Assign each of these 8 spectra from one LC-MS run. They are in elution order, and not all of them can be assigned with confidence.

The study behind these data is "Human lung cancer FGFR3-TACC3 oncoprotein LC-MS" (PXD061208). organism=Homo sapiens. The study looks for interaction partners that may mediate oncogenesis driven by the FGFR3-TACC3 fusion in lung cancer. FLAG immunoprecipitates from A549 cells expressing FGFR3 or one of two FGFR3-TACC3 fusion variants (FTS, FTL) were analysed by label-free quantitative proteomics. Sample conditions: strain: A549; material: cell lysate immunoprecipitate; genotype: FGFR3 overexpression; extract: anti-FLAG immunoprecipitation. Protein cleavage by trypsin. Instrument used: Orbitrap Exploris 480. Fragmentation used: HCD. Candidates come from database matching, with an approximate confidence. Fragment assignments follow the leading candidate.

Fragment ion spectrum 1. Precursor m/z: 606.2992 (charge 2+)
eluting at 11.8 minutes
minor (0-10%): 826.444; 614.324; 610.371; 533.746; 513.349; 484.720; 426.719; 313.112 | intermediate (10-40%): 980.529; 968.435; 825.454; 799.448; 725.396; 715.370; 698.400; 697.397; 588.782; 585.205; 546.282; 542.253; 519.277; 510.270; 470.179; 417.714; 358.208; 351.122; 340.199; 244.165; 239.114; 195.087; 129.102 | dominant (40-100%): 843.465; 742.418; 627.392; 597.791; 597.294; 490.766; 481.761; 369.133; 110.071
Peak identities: H immonium 110.071, y1-H2O 129.102, GH internal 195.087, HT internal 239.114, y2 244.165, b3-H2O 351.122, b3 369.133, b4 470.179, y8-H2O++ 481.761, b8++ 484.720, y8++ 490.766, y9-H2O++ 510.270, y4 513.349, y9++ 519.277, b5 585.205, prec-H2O++ 597.294, prec-NH3++ 597.791, y5-NH3 610.371, y5 627.392, y6-NH3 725.396, y6 742.418, y7-H2O 825.454, y7-NH3 826.444, y7 843.465, b8 968.435, y8 980.529
Putative IDs:
* C[+71.0371]GHTN[+0.9840]NLRPK (prob. 90%)
Species: Homo sapiens | Measured neutral mass: 1210.584 Da

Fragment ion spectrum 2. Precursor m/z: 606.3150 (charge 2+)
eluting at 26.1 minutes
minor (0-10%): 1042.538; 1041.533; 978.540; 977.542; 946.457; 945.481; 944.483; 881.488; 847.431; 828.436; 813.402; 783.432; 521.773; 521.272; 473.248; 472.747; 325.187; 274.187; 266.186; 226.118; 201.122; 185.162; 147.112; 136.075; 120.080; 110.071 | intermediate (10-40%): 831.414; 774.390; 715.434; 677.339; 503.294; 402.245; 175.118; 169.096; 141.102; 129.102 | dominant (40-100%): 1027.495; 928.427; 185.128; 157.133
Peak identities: a2 157.133, y1 175.118, b2 185.128, b3-H2O 266.186, y2 274.187, y3 402.245, y4 503.294, y5 677.339, y6 774.390, y7-H2O 813.402, y7 831.414, y8 928.427, y9 1027.495
Putative IDs:
* ALVD[-18.0106]GPC[+71.0371]TQVR (prob. 40%)
Measured neutral mass: 1210.615 Da

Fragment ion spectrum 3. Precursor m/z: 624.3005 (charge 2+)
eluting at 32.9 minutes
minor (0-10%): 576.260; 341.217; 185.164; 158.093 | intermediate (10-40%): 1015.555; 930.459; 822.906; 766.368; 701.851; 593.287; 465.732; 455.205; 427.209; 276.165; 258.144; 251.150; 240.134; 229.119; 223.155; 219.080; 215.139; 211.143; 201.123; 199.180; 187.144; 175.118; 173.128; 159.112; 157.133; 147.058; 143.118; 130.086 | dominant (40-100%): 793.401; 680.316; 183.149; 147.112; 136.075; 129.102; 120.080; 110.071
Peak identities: H immonium 110.071, F immonium 120.080, y1-NH3 158.093, LS-CO internal 173.128, y1 175.118, LS internal 201.123, b2 219.080, HL-CO internal 223.155, HL internal 251.150, a4 427.209, b4 455.205, y7++ 465.732, y4-NH3 576.260, y4 593.287, y5 680.316, y6 793.401, y7 930.459
Putative IDs:
* MSVHLSPC[+71.0371]FR (prob. 90%)
Species: Homo sapiens | Measured neutral mass: 1246.586 Da

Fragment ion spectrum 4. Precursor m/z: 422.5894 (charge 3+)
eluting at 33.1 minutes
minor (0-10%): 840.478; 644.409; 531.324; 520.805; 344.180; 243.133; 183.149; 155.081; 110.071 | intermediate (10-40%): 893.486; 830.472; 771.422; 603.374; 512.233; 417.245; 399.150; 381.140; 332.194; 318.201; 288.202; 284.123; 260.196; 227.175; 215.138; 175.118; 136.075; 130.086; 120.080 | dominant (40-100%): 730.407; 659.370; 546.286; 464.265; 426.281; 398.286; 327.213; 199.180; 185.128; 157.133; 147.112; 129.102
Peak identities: y1-H2O 129.102, y1-NH3 130.086, y1 147.112, y2 260.196, b3 327.213, TEI internal 344.180, a4 398.286, b4 426.281, y5 603.374, y8 840.478, b9 893.486
Putative IDs:
* RIGVPS[-18.0106]ATEIIK (prob. 65%)
* RIGVPSAT[-18.0106]EIIK (prob. 15%)
* RIGVPSATE[-18.0106]IIK (prob. 5%)
The peaks do not settle the modification site.
Species: Homo sapiens | Measured neutral mass: 1264.746 Da

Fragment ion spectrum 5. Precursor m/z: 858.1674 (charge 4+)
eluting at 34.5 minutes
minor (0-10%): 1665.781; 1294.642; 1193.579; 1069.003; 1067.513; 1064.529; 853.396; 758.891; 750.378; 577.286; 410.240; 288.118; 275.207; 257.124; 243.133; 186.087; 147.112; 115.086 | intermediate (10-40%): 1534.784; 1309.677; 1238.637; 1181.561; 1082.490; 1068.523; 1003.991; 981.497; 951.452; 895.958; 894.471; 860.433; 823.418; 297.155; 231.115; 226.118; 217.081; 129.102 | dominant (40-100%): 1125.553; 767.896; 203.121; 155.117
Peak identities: y1-H2O 129.102, y1 147.112, GQ internal 186.087, a2 203.121, ES internal 217.081, QP internal 226.118, b2 231.115, LE internal 243.133, AGQ internal 257.124, y2 275.207, SEA internal 288.118, PQA internal 297.155, PQAL internal 410.240, y22+++ 750.378, y15-H2O++ 758.891, y15++ 767.896, y16-NH3++ 823.418, y17++ 860.433, y8 894.471, y18++ 895.958, y9 981.497, y20++ 1003.991, y10 1068.523, b10 1082.490, y11 1125.553, b11 1181.561, y12 1238.637, b12 1294.642, y13 1309.677, y15 1534.784
Putative IDs:
* VMSNLVEHN[+0.9840]GVLESEAGQPQALGSSGTC[+71.0371]SSLKK (prob. 65%)
* VMSN[+0.9840]LVEHNGVLESEAGQPQALGSSGTC[+71.0371]SSLKK (prob. 15%)
The peaks do not settle the modification site.
Measured neutral mass: 3428.640 Da

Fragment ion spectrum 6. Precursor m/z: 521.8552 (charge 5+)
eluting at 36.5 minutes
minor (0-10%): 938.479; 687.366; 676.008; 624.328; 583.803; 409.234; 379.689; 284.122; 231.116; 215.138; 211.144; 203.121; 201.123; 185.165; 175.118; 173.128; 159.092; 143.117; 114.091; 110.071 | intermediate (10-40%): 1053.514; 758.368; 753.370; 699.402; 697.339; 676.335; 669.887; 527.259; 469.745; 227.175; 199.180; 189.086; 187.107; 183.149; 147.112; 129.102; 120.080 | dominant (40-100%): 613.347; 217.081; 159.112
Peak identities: H immonium 110.071, F immonium 120.080, W immonium 159.092, a2 159.112, y1 175.118, LP-CO internal 183.149, b2 187.107, SE-CO internal 189.086, LP internal 211.144, SE internal 217.081, y7++ 469.745, y8++ 527.259, y9++ 583.803, y4 624.328, y16+++ 697.339, y5 753.370, y7 938.479, y8 1053.514
Putative IDs:
* SVSELPIM[+15.9949]HQDWLN[+0.9840]GKEFKC[+71.0371]R (prob. 55%)
* SVSELPIMHQDW[+15.9949]LN[+0.9840]GKEFKC[+71.0371]R (prob. 25%)
The peaks do not settle the modification site.
Measured neutral mass: 2604.240 Da

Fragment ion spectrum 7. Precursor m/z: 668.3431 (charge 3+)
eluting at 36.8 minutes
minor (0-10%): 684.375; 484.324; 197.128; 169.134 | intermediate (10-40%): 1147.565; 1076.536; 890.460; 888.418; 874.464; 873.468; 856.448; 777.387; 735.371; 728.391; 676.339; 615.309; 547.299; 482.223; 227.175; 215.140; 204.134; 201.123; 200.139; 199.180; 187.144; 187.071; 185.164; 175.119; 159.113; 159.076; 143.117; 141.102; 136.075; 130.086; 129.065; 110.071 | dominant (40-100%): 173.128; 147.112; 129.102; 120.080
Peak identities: b2 159.076, y1 175.119, y4 547.299, b6 615.309, y5 676.339, b7 728.391, y6 777.387, b8 856.448, y7 890.460, y9 1076.536, y10 1147.565
Putative IDs:
* TGKVDNIQAGELTEGIW[+15.9949]R (prob. 70%)
Measured neutral mass: 2002.007 Da

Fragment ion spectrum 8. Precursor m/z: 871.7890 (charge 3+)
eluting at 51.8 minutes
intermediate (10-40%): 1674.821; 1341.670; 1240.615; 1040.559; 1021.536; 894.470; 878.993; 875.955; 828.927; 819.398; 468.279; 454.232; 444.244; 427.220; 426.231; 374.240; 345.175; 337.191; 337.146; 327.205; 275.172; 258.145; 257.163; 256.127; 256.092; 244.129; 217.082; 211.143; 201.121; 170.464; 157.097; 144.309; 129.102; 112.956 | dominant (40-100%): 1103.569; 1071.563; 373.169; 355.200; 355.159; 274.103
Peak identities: a2 129.102, b2 157.097, TV internal 201.121, SE internal 217.082, b3 244.129, GSE-H2O internal 256.092, PGT internal 256.127, y2-H2O 257.163, y2-NH3 258.145, GSE internal 274.103, y2 275.172, a4 345.175, b4-H2O 355.159, VPGT internal 355.200, b4 373.169, y3 374.240, b5-H2O 454.232, PGTVI internal 468.279, y14-H2O++ 828.927, y15++ 894.470, y19++ 1071.563, y9 1103.569, y10 1240.615, y11 1341.670, y14 1674.821
Putative IDs:
* VGSEVPGTVISFVTHPW[+31.9898]DVSLVQK (prob. 35%)
Measured neutral mass: 2612.345 Da